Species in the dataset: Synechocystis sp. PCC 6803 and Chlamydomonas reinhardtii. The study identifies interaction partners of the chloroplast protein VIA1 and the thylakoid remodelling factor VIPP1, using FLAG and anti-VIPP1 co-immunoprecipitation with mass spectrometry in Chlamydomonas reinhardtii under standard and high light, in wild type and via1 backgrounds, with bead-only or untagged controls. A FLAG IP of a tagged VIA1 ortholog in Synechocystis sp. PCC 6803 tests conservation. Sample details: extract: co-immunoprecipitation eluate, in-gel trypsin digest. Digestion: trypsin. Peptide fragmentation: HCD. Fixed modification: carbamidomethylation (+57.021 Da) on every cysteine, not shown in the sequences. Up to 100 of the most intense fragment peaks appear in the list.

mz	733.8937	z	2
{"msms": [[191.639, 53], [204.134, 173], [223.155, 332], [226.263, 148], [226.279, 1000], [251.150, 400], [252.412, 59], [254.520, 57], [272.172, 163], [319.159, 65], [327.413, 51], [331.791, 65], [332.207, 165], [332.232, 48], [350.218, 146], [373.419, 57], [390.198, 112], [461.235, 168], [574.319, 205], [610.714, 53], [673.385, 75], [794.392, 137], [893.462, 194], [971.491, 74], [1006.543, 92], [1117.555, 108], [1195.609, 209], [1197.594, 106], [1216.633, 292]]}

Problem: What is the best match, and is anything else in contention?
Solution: HLVCNGLVLAADGK (confidence 99%)

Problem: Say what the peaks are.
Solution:
mz,ion
204.134,y2
223.155,a2
251.150,b2
319.159,y3
332.207,b3-18
350.218,b3
390.198,y4
461.235,y5
574.319,y6
673.385,y7
794.392,b7
893.462,b8
1006.543,b9
1117.555,y11
1216.633,y12

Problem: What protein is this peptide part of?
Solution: isoleucine--tRNA ligase (CHLRE_16g651750v5, A8J9F3, Chlamydomonas reinhardtii), residues 610 to 623.

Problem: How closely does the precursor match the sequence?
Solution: m/z (calc) = 733.8928; error = +1.2 ppm.

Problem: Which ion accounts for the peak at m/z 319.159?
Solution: The ion y3 gives the peak at m/z 319.159; it corresponds to the last 3 residues (DGK), charge 1+.

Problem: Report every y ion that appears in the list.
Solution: y2, y3, y4, y5, y6, y7, y11 and y12.